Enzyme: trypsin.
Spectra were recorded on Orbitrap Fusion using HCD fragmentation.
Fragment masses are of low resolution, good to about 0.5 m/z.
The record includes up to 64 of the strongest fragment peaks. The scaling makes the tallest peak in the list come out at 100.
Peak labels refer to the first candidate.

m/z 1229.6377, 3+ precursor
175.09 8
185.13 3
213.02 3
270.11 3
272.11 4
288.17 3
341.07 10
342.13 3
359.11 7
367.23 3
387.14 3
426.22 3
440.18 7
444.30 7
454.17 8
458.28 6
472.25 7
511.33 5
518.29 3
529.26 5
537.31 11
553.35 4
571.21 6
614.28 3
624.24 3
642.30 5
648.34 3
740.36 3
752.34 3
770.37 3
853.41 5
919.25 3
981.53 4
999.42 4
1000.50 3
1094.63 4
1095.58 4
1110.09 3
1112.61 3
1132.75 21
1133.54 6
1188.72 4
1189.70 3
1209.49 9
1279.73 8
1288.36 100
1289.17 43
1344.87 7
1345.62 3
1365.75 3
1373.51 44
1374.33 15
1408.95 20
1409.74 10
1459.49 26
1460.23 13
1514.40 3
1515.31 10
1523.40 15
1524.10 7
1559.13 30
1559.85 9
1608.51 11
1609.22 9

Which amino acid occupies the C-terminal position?
Arginine [R].

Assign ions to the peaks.
175.09 = y1 | 185.13 = b2 | 272.11 = b3 | 341.07 = b4-H2O | 359.11 = b4 | 454.17 = b5-H2O | 472.25 = b5 | 537.31 = y4 | 553.35 = b6-H2O | 571.21 = b6 | 614.28 = a7 | 624.24 = b7-H2O | 642.30 = b7 | 752.34 = b8-H2O | 770.37 = b8 | 853.41 = b9-H2O | 981.53 = b11-H2O | 999.42 = b11 | 1000.50 = b11 M+1 | 1094.63 = b12-H2O | 1112.61 = b12 | 1132.75 = b23++ or y19++ | 1209.49 = y9 | 1288.36 = y22++ | 1344.87 = y23++ | 1373.51 = y24++ | 1408.95 = y25++ | 1459.49 = y26++ | 1523.40 = y27++ | 1559.13 = y28++ | 1608.51 = y29++

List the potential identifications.
IASSIVAQTAGIPTLPWSGSGLRVDWQENDFSKR
Probability: 0.99
Runners-up: none in contention